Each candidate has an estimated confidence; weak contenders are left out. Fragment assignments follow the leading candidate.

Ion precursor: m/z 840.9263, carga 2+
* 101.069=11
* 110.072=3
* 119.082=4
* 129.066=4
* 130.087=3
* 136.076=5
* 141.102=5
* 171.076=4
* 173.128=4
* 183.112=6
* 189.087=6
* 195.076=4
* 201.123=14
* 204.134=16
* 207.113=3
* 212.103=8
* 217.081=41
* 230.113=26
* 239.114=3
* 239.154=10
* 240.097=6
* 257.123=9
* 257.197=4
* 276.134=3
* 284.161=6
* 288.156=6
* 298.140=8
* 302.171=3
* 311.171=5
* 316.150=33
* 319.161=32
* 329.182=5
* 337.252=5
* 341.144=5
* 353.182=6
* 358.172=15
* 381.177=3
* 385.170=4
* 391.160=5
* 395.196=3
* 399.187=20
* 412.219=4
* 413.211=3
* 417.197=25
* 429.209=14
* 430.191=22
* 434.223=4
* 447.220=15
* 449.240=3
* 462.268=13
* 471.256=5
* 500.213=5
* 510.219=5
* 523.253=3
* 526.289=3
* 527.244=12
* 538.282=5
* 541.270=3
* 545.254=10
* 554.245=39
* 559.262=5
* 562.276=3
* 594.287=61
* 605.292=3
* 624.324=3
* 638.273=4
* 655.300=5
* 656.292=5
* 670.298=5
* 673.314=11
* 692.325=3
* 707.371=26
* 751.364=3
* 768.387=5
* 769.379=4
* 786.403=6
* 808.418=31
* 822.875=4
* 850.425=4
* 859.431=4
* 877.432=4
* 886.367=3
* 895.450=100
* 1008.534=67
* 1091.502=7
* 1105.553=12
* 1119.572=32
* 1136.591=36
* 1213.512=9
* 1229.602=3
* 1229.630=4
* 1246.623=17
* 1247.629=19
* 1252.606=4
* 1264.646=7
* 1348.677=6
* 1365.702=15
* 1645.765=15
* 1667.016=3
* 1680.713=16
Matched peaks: 319.161 (y2), 447.220 (y3), 594.287 (y4), 707.371 (y5), 808.418 (y6), 895.450 (y7), 1008.534 (y8), 1136.591 (y9), 1264.646 (y10), 1365.702 (y11), 217.081 (b2), 316.150 (b3), 417.197 (b4), 545.254 (b5), 673.314 (b6), 786.403 (b7), 130.087 (y1-NH3), 429.209 (y3-H2O), 430.191 (y3-NH3), 877.432 (y7-H2O), 1119.572 (y9-NH3), 1247.629 (y10-NH3), 1348.677 (y11-NH3), 298.140 (b3-H2O), 399.187 (b4-H2O), 527.244 (b5-H2O), 655.300 (b6-H2O), 656.292 (b6-NH3), 768.387 (b7-H2O), 769.379 (b7-NH3), 189.087 (a2), 288.156 (a3), 173.128 (int(VT-CO)), 183.112 (int(VT-H2O)), 201.123 (int(VT)), 212.103 (int(TQ-H2O)), 230.113 (int(TQ)), 257.123 (int(QQ)), 276.134 (int(FQ)), 284.161 (int(LST-H2O)), 302.171 (int(LST)), 311.171 (int(VTQ-H2O)), 329.182 (int(VTQ)), 358.172 (int(TQQ)), 449.240 (int(STLF)), 471.256 (int(TQQL)), 101.069 (imm. Q)
Candidates, best first:
1. TDVTQQLSTLFQD(cam)K | 40%
2. TDVTQQLSTLFQDK(cam) | 30%
Precursor neutral mass: 1679.838 Da

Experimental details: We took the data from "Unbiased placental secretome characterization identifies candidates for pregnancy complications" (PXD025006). In terms of species, the sample is from Mus musculus. Proteins were subjected to digestion with trypsin. Tandem mass spectra were obtained on Q Exactive.